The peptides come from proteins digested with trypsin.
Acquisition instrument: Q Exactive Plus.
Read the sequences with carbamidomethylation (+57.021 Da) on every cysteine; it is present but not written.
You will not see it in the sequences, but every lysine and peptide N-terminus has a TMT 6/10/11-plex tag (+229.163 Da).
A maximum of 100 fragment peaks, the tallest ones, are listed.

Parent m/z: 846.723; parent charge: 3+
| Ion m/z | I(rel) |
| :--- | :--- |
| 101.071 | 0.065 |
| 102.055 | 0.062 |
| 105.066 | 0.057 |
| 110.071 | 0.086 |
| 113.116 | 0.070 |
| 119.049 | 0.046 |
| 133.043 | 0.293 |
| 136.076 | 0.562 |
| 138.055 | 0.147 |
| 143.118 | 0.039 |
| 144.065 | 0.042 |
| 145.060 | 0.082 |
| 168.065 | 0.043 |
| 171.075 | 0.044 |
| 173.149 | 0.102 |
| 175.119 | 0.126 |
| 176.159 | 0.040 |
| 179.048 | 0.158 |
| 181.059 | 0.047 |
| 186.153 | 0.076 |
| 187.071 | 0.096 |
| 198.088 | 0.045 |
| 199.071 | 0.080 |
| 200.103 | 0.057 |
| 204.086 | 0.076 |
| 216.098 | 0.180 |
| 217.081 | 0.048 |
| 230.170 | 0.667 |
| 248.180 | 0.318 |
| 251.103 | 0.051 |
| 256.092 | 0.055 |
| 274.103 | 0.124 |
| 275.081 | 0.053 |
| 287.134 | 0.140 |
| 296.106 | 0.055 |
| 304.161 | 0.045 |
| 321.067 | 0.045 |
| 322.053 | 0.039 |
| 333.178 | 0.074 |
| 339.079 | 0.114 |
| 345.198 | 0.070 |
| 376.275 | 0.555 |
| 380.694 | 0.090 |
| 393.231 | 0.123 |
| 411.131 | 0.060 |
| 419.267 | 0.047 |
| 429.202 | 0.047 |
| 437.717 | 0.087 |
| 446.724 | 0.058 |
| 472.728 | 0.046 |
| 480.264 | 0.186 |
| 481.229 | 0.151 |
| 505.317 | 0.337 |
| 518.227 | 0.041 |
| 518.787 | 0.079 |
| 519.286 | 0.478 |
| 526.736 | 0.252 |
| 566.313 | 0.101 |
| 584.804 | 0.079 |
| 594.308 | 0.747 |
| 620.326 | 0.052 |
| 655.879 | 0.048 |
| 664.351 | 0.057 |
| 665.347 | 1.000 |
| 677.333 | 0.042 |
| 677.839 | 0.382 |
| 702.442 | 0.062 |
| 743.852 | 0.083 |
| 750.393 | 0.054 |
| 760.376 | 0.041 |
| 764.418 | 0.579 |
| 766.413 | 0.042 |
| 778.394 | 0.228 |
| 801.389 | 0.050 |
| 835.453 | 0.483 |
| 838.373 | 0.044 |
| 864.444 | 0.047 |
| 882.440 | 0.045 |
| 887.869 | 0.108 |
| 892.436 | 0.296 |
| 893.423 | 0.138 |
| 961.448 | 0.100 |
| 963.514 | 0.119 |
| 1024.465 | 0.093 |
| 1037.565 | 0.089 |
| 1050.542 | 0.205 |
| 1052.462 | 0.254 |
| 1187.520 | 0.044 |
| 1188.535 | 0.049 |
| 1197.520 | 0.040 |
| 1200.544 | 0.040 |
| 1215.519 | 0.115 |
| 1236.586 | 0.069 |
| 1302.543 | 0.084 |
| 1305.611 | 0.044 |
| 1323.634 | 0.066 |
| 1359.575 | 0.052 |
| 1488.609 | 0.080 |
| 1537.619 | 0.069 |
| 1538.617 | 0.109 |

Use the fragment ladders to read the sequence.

The precursor is at m/z 846.723, its charge is 3+, and its neutral mass is 2537.147 Da.

y ions, from the C-terminus, starting at water plus a proton (19.018):
y1 376.275: +357.257 = K(+229.16)
y2 505.317: +129.042 = E
y3 665.347: +160.030 = C(+57.02)
y4 764.418: +99.071 = V
y5 835.453: +71.035 = A
y6 963.514: +128.061 = Q
y7 1050.542: +87.028 = S
y 1236.586: +186.044 = an unresolved gap
y 1323.634: +87.048 = S
Delta mass, final y ion to intact peptide (MH+): 1214.52 = an unresolved gap

Series: b; read from: N-terminus; start: a proton (1.007):
b1 393.231: +392.224 = Y with the terminal +229.16
b2 480.264: +87.033 = S
b3 594.308: +114.044 = N
b5 778.394: +184.086 = perhaps P + S (order unknown)
b6 892.436: +114.042 = N
b7 1052.462: +160.026 = C(+57.02)
b8 1215.519: +163.057 = Y
b9 1302.543: +87.024 = S
b10 1359.575: +57.032 = G
b11 1488.609: +129.034 = E

Combined: YSN[gap 184.086]NCYSGESQAVCEK. These steps give only the mass of each gap.

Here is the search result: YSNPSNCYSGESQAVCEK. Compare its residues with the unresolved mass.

- PS: calculated 184.085, observed 184.086
Calculated mass 2537.157 Da; observed 2537.147 Da.

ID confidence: 0.99
Peak assignments: 101.071 -> immonium Q; 102.055 -> immonium E; 133.043 -> immonium C(cam); 136.076 -> immonium Y; 145.060 -> int SG; 187.071 -> int GE; 198.088 -> int SQ-H2O; 199.071 -> int ES-H2O; 200.103 -> int QA; 216.098 -> int SQ; 217.081 -> int ES; 230.170 -> intact tag; 251.103 -> int YS; 256.092 -> int SGE-H2O; 274.103 -> int SGE; 275.081 -> int NC; 287.134 -> int SQA; 333.178 -> y3^2; 376.275 -> y1; 393.231 -> b1; 411.131 -> int CYS; 480.264 -> b2; 505.317 -> y2; 566.313 -> a3; 594.308 -> b3; 665.347 -> y3; 743.852 -> y11^2; 750.393 -> a5; 760.376 -> b5-H2O; 764.418 -> y4; 778.394 -> b5; 835.453 -> y5; 864.444 -> a6; 892.436 -> b6; 963.514 -> y6; 1024.465 -> a7; 1050.542 -> y7; 1052.462 -> b7; 1197.520 -> b8-H2O; 1215.519 -> b8; 1236.586 -> y9; 1302.543 -> b9; 1305.611 -> y10-H2O; 1323.634 -> y10; 1359.575 -> b10; 1488.609 -> b11